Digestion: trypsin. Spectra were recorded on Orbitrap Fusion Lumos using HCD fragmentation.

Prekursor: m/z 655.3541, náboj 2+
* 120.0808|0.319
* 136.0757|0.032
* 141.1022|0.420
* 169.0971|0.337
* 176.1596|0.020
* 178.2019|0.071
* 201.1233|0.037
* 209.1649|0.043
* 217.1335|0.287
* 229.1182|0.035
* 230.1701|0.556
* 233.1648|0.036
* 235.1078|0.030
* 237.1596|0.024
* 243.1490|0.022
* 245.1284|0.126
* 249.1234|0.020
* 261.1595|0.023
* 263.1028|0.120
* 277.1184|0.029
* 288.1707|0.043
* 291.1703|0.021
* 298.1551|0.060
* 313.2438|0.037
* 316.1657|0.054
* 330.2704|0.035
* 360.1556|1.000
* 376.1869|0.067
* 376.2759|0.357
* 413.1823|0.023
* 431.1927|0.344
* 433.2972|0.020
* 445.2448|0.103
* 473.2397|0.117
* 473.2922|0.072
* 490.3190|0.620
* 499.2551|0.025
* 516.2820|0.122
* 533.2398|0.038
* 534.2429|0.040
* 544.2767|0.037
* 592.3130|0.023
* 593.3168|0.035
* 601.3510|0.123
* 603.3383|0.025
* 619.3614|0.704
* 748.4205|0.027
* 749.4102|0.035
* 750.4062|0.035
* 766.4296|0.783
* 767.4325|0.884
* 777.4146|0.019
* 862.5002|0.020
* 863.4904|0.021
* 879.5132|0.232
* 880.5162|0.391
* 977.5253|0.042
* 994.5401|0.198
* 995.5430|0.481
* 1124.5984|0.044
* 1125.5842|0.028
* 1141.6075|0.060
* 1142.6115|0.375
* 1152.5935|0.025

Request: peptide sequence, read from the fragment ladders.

Since the precursor at m/z 655.3541 has charge 2+, its neutral mass is 1308.694 Da.

y series, reading in from the C-terminus, initial value water plus a proton (19.018):
y1 376.2759: +357.2581 = K(+229.16)
y2 490.3190: +114.0431 = N
y3 619.3614: +129.0424 = E
y4 766.4296: +147.0682 = F
y5 879.5132: +113.0836 = L/I
y6 994.5401: +115.0269 = D
y7 1141.6075: +147.0674 = F
Subtract the last y ion from the whole peptide (MH+): 168.09 = perhaps A + P (order unknown)

The b-ion series, read from the N-terminus, with a start of 1.007 (one proton):
b2 169.0971: +168.0898 = perhaps A + P (order unknown)
b3 316.1657: +147.0686 = F
b4 431.1927: +115.0270 = D
b5 544.2767: +113.0840 = L/I

So far the sequence reads (168.0898 Da)FDLFENK[+229.1629], with masses in place of the unread parts. L = Leu or Ile.

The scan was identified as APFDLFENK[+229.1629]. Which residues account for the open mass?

AP accounts for the 168.0898 gap (calc. 168.090).
Whole peptide: calculated 1308.692 Da, measured 1308.694.

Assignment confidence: almost certain
Peak identities:
* 360.1556 = PFD internal
* 766.4296 = y4
* 619.3614 = y3
* 490.3190 = y2
* 230.1701 = intact tag
* 141.1022 = a2
* 376.2759 = y1
* 431.1927 = b4
* 169.0971 = b2
* 120.0808 = F immonium
* 217.1335 = PF-CO internal
* 879.5132 = y5
* 994.5401 = y6
* 245.1284 = PF internal
* 601.3510 = y3-H2O
* 516.2820 = a5
* 263.1028 = FD internal
* 473.2397 = PFDL internal
* 473.2922 = y2-NH3
* 376.1869 = FDL internal
* 298.1551 = b3-H2O
* 1141.6075 = y7
* 316.1657 = b3
* 288.1707 = a3
* 544.2767 = b5
* 201.1233 = DL-CO internal
* 233.1648 = LF-CO internal
* 749.4102 = y4-NH3
* 229.1182 = DL internal
* 235.1078 = FD-CO internal
* 277.1184 = FE internal
* 748.4205 = y4-H2O
* 261.1595 = LF internal
* 413.1823 = b4-H2O
* 249.1234 = FE-CO internal